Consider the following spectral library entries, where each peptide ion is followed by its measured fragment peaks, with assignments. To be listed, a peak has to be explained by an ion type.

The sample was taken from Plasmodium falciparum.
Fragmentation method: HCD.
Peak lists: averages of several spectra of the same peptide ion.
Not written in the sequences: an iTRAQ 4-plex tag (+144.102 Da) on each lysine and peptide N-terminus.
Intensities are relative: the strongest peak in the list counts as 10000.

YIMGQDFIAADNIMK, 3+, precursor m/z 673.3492
136.076 : 1238 = immonium Y
143.082 : 432 = internal-AA
145.108 : 1093 = cleaved tag
185.128 : 312 = internal-IA
186.087 : 484 = internal-GQ
200.139 : 556 = internal-NI-CO
228.134 : 470 = internal-NI
230.077 : 696 = internal-DN
244.093 : 341 = internal-QD
258.108 : 483 = internal-AAD
291.215 : 4504 = y1
301.114 : 1052 = internal-GQD
308.173 : 1210 = b1
343.161 : 316 = internal-DNI
372.152 : 416 = internal-AADN
421.257 : 2297 = b2
422.256 : 6724 = y2
432.155 : 363 = internal-MGQD
524.302 : 536 = a3
535.341 : 1394 = y3
552.298 : 2280 = b3
609.320 : 1203 = b4
649.384 : 1862 = y4
709.380 : 390 = a5
737.375 : 1315 = b5
747.383 : 353 = y5-NH3
764.410 : 1847 = y5
818.420 : 513 = y6-NH3
835.451 : 1874 = y6
852.405 : 10000 = b6
888.475 : 336 = y7-H2O
889.459 : 652 = y7-NH3
906.485 : 3069 = y7
971.477 : 1031 = a7
999.474 : 4023 = b7
1019.567 : 477 = y8
1112.557 : 553 = b8
Confidence in the match: 99%

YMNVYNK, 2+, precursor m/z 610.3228
136.076 : 702 = immonium Y
145.109 : 3259 = cleaved tag
246.090 : 326 = internal-MN
280.178 : 425 = a1
291.215 : 5356 = y1
308.173 : 722 = b1
388.231 : 2342 = y2-NH3
405.258 : 4963 = y2
508.230 : 259 = internal-MNVY
525.261 : 918 = a3
551.296 : 650 = y3-NH3
553.256 : 6282 = b3
568.321 : 10000 = y3
601.311 : 482 = precursor-H2O^2
601.808 : 2591 = precursor-NH3^2
624.326 : 1392 = a4
652.325 : 3884 = b4
667.389 : 2888 = y4
764.411 : 524 = y5-NH3
781.433 : 2761 = y5
895.439 : 508 = y6-NH3
912.473 : 3344 = y6
Confidence in the match: 99%